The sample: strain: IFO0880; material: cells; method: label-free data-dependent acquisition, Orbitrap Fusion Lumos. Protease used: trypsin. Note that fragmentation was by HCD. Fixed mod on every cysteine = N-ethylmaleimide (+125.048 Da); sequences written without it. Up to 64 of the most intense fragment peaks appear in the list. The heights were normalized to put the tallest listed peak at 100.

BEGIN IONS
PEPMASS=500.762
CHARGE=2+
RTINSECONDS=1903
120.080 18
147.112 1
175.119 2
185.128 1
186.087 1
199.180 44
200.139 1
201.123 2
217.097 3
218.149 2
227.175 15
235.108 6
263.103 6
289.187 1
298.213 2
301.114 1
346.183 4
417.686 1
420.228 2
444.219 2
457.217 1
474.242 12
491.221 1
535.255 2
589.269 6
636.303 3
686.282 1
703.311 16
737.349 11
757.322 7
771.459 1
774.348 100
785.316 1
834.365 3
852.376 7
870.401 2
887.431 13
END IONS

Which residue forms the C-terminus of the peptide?
The residue is arginine (R).

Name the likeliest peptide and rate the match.
IIANDQGNR (firm)

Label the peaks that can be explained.
175.119 y1, 185.128 int(IA), 186.087 int(AN), 199.180 a2, 227.175 b2, 298.213 b3, 301.114 int(AND), 346.183 y3, 444.219 y8^2, 457.217 y4-17, 474.242 y4, 589.269 y5, 686.282 y6-17, 703.311 y6, 757.322 y7-17, 774.348 y7, 870.401 y8-17, 887.431 y8

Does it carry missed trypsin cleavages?
It has none.

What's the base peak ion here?
mz=774.348; ion=y7; description=the last 7 residues (ANDQGNR), charge 1+